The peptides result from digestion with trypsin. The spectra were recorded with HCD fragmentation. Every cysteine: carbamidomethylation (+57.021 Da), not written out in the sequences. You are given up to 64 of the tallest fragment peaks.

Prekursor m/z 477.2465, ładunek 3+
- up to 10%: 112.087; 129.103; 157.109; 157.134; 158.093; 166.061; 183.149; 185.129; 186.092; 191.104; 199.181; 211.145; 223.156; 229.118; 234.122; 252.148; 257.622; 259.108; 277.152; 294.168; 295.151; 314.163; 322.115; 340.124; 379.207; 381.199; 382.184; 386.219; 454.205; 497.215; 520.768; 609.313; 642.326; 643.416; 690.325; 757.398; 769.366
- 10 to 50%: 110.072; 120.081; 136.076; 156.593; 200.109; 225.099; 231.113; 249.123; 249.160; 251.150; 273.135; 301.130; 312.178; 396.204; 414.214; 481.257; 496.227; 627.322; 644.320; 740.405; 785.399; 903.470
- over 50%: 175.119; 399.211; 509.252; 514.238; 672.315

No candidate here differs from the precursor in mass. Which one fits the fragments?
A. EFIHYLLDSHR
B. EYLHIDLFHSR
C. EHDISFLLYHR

A fits best. b and y ions matched to peaks: 13 for A, 3 for B and 3 for C.

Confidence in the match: 0.99
Marked peaks:
* 110.072 = immonium H
* 112.087 = immonium R-NH3
* 120.081 = immonium F
* 136.076 = immonium Y
* 156.593 = y2^2+
* 157.109 = y1-H2O
* 158.093 = y1-NH3
* 175.119 = y1
* 191.104 = y3-H2O^2+
* 200.109 = y3^2+
* 223.156 = IH-CO internal
* 225.099 = SH internal
* 229.118 = LD internal
* 249.123 = a2
* 251.150 = IH internal
* 257.622 = y4^2+
* 259.108 = b2-H2O
* 273.135 = HY-CO internal
* 294.168 = y2-H2O
* 295.151 = y2-NH3
* 301.130 = HY internal
* 312.178 = y2
* 314.163 = y5^2+
* 322.115 = DSH-H2O internal
* 340.124 = DSH internal
* 381.199 = y3-H2O
* 382.184 = y3-NH3
* 399.211 = y3
* 414.214 = IHY internal
* 496.227 = y4-H2O
* 497.215 = y4-NH3
* 509.252 = b4-H2O
* 514.238 = y4
* 520.768 = y8^2+
* 609.313 = y5-H2O
* 627.322 = y5
* 642.326 = y10-NH3^2+
* 672.315 = b5-H2O
* 690.325 = b5
* 740.405 = y6
* 785.399 = b6-H2O
* 903.470 = y7